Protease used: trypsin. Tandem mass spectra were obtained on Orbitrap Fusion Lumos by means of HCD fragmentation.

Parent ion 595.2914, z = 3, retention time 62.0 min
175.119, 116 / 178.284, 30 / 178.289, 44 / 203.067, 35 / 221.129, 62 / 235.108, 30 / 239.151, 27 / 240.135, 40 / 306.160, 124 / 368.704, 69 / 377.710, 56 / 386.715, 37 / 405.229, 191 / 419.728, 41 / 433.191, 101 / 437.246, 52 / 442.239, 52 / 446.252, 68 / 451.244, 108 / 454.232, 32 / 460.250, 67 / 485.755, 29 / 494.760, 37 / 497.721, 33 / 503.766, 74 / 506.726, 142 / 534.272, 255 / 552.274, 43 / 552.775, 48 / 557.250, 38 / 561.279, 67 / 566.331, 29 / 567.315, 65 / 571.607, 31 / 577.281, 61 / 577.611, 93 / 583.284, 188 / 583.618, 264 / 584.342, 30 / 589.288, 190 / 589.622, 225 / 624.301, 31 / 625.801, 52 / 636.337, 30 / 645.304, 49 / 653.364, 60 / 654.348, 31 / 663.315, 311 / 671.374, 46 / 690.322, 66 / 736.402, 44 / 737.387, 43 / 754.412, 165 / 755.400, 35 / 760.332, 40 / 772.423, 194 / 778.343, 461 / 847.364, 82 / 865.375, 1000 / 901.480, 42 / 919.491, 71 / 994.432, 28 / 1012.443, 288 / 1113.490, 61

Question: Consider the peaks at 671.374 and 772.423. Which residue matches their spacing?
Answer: The gap comes to 101.049. The residue that fits is threonine (T), residue mass 101.048.

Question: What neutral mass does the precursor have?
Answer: 1782.852 Da, obtained as 3 × (m/z − 1.00728).

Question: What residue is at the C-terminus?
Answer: R (arginine).

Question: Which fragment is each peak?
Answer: 175.119 -> y1 +R, 306.160 -> y2 +M, 405.229 -> y3 +V, 534.272 -> y4 +E, 663.315 -> y5 +E, 778.343 -> y6 +D, 865.375 -> y7 +S, 433.191 -> y7++, 1012.443 -> y8 +F, 506.726 -> y8++, 1113.490 -> y9 +T, 557.250 -> y9++, 584.342 -> b5, 671.374 -> b6 +S, 772.423 -> b7 +T, 386.715 -> b7++, 919.491 -> b8 +F, 460.250 -> b8++, 503.766 -> b9++ +S, 561.279 -> b10++ +D, 625.801 -> b11++ +E, 690.322 -> b12++ +E, 645.304 -> y5-H2O, 760.332 -> y6-H2O, 847.364 -> y7-H2O, 994.432 -> y8-H2O, 497.721 -> y8-H2O++, 239.151 -> b2-H2O, 240.135 -> b2-NH3, 454.232 -> b4-NH3, 566.331 -> b5-H2O, 567.315 -> b5-NH3, 653.364 -> b6-H2O, 654.348 -> b6-NH3, 754.412 -> b7-H2O, 755.400 -> b7-NH3, 377.710 -> b7-H2O++, 901.480 -> b8-H2O, 451.244 -> b8-H2O++, 494.760 -> b9-H2O++, 552.274 -> b10-H2O++, 589.288 -> parent-H2O+++, 589.622 -> parent-NH3+++, 203.067 -> internal-SD, 235.108 -> internal-FS, 552.775 -> b10-H2O++ isotope

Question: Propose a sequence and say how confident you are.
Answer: QKVDLSTFSDEEVMR (almost certain, 99%)

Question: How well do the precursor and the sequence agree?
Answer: The calculated value is m/z 595.2892, and the resulting error is +3.7 ppm.